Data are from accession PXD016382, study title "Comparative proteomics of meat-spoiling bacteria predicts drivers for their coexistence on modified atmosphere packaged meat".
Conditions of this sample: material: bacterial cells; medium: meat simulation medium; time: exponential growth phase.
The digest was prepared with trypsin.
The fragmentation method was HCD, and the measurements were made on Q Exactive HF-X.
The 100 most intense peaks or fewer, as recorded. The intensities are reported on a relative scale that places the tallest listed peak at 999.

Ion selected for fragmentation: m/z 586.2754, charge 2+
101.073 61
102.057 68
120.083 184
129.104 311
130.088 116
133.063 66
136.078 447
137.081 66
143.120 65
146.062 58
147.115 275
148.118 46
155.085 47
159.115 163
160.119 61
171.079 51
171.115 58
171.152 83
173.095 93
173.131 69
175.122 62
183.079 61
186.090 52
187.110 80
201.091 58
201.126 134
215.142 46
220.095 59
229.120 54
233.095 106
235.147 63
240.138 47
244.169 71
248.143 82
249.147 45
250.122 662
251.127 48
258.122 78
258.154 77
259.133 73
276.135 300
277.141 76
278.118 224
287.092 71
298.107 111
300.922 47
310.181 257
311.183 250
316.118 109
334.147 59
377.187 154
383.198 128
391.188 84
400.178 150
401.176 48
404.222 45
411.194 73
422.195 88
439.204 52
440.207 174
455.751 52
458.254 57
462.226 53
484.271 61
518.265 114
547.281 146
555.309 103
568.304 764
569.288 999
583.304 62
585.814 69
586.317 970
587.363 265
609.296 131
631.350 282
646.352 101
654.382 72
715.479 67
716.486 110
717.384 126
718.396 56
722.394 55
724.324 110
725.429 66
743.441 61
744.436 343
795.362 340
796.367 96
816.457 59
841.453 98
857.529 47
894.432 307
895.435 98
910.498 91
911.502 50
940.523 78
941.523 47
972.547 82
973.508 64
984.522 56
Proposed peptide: NYVADFADEK
Estimated confidence: 99%
Molecular formula: C52H74N12O19; Monoisotopic mass: 1170.5193 Da; Precursor mass error: +14.4 ppm; Backbone bonds with an ion: 7 of 9; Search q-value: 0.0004; Observed mass: 1170.536 Da
Labelled peaks: {"102.06": "immonium E", "120.08": "immonium F", "129.10": "y_1-H2O", "130.09": "y_1-NH3", "136.08": "immonium Y", "137.08": "immonium Y isotope", "147.12": "y_1", "148.12": "y_1 isotope", "250.12": "a_2", "251.13": "a_2 isotope", "259.13": "y_2-NH3", "278.12": "b_2", "334.15": "internal ADF", "377.19": "b_3", "391.19": "y_3", "439.20": "y_8-NH3²⁺", "462.23": "y_4", "609.30": "y_5", "724.32": "y_6", "795.36": "y_7", "796.37": "y_7 isotope", "894.43": "y_8", "895.44": "y_8 isotope"}
Another precursor seems to contribute: EADIIINAGEK, 2+, precursor 586.82. Ions: b_2 201.09, b_3 316.12, y_4 404.22, y_5 518.27, y_6 631.35, y_7 744.44, y_9 972.55